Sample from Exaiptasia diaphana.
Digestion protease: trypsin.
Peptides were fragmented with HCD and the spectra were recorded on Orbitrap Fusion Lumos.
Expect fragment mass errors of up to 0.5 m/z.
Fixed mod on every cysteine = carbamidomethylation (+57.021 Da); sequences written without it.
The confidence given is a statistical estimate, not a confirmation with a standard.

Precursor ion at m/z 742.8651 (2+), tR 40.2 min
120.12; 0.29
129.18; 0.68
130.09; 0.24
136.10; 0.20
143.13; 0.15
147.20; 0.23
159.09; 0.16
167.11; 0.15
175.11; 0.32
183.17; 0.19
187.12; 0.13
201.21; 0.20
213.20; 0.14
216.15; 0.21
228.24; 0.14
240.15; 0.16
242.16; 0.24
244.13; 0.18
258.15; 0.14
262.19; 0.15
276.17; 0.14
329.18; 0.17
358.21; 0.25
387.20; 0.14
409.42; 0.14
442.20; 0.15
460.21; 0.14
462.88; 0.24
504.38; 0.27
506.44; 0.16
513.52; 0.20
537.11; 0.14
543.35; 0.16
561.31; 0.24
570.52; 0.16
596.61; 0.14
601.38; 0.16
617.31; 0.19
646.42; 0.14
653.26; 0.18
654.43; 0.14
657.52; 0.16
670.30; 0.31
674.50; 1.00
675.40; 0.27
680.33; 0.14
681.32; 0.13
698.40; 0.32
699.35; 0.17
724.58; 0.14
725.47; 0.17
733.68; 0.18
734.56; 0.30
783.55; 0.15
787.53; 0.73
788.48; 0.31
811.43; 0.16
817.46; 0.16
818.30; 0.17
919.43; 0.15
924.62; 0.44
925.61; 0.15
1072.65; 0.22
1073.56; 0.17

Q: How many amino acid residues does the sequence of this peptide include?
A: It has 13 residues.

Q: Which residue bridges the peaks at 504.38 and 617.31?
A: Taking the difference yields 112.93, in agreement with leucine or isoleucine (L/I), residue mass 113.08.

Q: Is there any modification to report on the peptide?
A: Yes, the following: cyclisation to pyroglutamate on the N-terminus.

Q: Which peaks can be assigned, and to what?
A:
175.11 y1+
276.17 y2+
504.38 y4+
617.31 y5+
674.50 y6+
787.53 y7+
924.62 y8+
462.88 y8++
513.52 y9++
570.52 y10++
460.21 b4+
561.31 b5+
698.40 b6+
811.43 b7+
329.18 b3-NH3+
442.20 b4-H2O+
543.35 b5-H2O+
680.33 b6-H2O+
120.12 imm F
675.40 y6+ 13C
699.35 b6+ 13C
788.48 y7+ 13C
925.61 y8+ 13C

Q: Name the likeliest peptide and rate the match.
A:
1. [Gln->pyro-Glu]-QSFNTHLGLNNTR, probability 0.99

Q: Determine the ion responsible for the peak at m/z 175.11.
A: The ion at m/z 175.11 is y1+, corresponding to the last residue (R), charge 1+.

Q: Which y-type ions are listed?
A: y1, y2, y4, y5, y6, y7, y8, y9 and y10.

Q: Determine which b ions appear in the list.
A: b4, b5, b6 and b7.

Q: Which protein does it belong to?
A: Aspartoacylase (A0A913XF42), residues 51 to 63; it is shared, with other genes numbering 1.